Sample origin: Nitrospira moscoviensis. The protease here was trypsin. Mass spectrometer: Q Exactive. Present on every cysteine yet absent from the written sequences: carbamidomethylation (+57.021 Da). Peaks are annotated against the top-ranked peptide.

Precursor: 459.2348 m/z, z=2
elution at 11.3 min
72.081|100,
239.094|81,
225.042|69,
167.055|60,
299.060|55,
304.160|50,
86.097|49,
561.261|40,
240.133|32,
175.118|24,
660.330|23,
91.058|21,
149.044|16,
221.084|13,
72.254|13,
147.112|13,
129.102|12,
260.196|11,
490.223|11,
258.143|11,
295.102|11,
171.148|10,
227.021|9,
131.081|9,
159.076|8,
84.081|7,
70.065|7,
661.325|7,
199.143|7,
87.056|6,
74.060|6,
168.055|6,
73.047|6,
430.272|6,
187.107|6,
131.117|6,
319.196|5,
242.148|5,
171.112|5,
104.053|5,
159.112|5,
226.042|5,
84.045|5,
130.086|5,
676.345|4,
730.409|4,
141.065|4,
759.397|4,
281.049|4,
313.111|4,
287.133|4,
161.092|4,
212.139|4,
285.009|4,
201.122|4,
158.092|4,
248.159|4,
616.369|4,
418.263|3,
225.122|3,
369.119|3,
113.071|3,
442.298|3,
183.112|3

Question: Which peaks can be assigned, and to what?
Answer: 72.081 imm. V, 304.160 y2, 561.261 y5, 240.133 b3-H2O, 175.118 y1, 660.330 y6, 490.223 y4, 258.143 b3, 131.081 a2, 159.076 b2, 242.148 internal VAA, 84.045 imm. E-H2O, 141.065 b2-H2O, 759.397 y7, 287.133 y2-NH3, 158.092 y1-NH3

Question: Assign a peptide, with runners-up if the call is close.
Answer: ASVVAADER (high)